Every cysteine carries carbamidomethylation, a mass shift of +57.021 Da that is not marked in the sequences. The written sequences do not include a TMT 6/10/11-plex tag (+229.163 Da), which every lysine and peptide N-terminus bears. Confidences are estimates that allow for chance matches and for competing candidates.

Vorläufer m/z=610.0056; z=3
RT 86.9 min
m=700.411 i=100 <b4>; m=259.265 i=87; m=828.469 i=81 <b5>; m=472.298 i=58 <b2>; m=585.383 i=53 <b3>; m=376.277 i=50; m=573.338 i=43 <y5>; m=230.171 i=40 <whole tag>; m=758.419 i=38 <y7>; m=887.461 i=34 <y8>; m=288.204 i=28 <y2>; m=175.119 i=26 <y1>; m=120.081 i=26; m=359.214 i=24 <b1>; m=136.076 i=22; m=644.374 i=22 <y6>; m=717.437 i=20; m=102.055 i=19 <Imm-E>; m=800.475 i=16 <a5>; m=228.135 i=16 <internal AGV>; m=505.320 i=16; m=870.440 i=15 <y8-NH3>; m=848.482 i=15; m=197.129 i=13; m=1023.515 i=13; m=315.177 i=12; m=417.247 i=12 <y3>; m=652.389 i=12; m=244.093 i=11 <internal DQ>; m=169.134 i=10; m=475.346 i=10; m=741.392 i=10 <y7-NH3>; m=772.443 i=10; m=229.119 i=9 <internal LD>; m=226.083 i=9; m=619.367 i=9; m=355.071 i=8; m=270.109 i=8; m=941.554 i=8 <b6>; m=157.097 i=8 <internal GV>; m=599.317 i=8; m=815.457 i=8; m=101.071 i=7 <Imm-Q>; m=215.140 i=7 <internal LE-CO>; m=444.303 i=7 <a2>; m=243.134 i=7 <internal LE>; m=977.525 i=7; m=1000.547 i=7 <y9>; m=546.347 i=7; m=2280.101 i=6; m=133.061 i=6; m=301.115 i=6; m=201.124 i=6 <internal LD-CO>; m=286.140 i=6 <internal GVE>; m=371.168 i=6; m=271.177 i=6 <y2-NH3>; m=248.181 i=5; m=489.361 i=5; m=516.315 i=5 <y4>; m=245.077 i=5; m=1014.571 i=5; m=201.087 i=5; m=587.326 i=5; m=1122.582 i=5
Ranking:
  ELLDQLENAGVEIR [99%]
Mods: only the fixed ones | Formula: C76[13C]4H135N20[15N]O27 | Calculated monoisotopic mass: 1826.9941 Da | Precursor mass error: +0.5 ppm | Bond coverage: 13 of 13 | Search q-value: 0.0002 | Species: Bacillus subtilis | Order not fixed by the main ion series: none

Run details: This sample is of Bacillus subtilis PY79 origin. Digestion enzyme: trypsin. Instrument of acquisition: Orbitrap Fusion.